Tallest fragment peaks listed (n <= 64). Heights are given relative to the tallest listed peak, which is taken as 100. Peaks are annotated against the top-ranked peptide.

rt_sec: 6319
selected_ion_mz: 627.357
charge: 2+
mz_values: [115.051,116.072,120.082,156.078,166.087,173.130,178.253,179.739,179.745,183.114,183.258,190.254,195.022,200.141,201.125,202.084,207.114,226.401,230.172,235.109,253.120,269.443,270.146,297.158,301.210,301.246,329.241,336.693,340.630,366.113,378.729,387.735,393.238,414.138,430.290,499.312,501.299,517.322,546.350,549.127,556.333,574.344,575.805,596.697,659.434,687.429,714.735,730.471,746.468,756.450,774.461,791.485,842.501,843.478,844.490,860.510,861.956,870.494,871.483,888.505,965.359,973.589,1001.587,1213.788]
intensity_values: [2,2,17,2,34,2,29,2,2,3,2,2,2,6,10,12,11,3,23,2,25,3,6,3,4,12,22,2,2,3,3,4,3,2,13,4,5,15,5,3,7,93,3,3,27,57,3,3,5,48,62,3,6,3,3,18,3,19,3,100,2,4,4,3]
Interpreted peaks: [(888.505, "b7"), (574.344, "b4"), (774.461, "b6"), (687.429, "b5"), (756.450, "b6-H2O"), (166.087, "y1"), (659.434, "a5"), (253.120, "y2"), (230.172, "whole tag"), (329.241, "b1"), (870.494, "b7-H2O"), (860.510, "a7"), (120.082, "imm F"), (517.322, "b3"), (430.290, "b2"), (202.084, "internal SN"), (301.246, "a1"), (201.125, "internal LS"), (556.333, "b4-H2O"), (746.468, "a6"), (546.350, "a4"), (1001.587, "b8"), (499.312, "b3-H2O"), (973.589, "a8"), (183.114, "internal LS-H2O"), (871.483, "b7-NH3"), (235.109, "y2-H2O"), (173.130, "internal LS-CO")]
Candidate sequences:
  (tmt)-VTSGLSNISF 99%
Modified residues: a TMT 6/10/11-plex tag on the N-terminus | Chemical formula: C53[13C]4H93N12[15N]O18 | Monoisotopic mass: 1252.6866 Da | Explained intensity: 82% | Cleavages seen: 9 of 9 | Precursor neutral mass: 1252.699 Da | Peptide ends: one end was not made by the enzyme | Residues the ladder does not order: none

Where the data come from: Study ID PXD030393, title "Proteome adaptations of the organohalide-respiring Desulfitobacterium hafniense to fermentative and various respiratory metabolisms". Organism(s): Desulfitobacterium hafniense DCB-2. Desulfitobacterium hafniense strain DCB-2 was grown in six conditions (pyruvate fermentation and five respiratory combinations of electron donors: pyruvate, lactate, H2; and acceptors: fumarate, the organohalide 3-chloro-4-hydroxyphenylacetate) to identify proteins linked to each energy metabolism. Triplicate cultures (18 samples) were split over two TMT10plex sets with a pooled bridge channel, each set fractionated into 12 OFF-Gel fractions. Recorded for this sample: strain: DCB-2; material: cells; extract: OFF-Gel peptide fraction; fraction: 04. Enzyme: trypsin. Instrument: Orbitrap Fusion Lumos, HCD.